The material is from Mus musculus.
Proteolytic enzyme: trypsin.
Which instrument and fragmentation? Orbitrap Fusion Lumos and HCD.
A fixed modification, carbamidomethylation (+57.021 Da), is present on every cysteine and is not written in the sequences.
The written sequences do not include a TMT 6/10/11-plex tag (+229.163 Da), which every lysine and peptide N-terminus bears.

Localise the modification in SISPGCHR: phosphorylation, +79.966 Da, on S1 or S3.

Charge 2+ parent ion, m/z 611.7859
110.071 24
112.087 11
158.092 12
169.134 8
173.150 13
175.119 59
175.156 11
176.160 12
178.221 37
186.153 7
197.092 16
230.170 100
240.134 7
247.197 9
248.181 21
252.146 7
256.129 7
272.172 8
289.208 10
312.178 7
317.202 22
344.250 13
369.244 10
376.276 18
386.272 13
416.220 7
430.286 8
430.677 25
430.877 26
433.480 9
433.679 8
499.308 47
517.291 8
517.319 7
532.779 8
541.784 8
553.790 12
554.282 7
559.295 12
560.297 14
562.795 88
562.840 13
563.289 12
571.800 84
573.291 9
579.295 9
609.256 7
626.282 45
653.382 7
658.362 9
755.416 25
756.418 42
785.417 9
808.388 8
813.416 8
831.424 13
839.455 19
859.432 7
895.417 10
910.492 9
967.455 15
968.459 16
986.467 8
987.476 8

The answer is S3, corresponding to SIS(ph)PGCHR. Agreement with b1 at 317.202 and b2 at 430.286 is found for S3 but not for S1.

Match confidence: confident
Peak identities:
| m/z | ion |
|---|---|
| 175.119 | y1 |
| 312.178 | y2 |
| 626.282 | y5 |
| 317.202 | b1 |
| 430.286 | b2 |
| 158.092 | y1-NH3 |
| 609.256 | y5-NH3 |
| 808.388 | y7-H3PO4 |
| 499.308 | b3-H3PO4 |
| 653.382 | b5-H3PO4 |
| 813.416 | b6-H3PO4 |
| 289.208 | a1 |
| 562.795 | precursor-H3PO4^2 |
| 110.071 | H immonium |
| 112.087 | R-NH3 immonium |
| 230.170 | cleaved tag |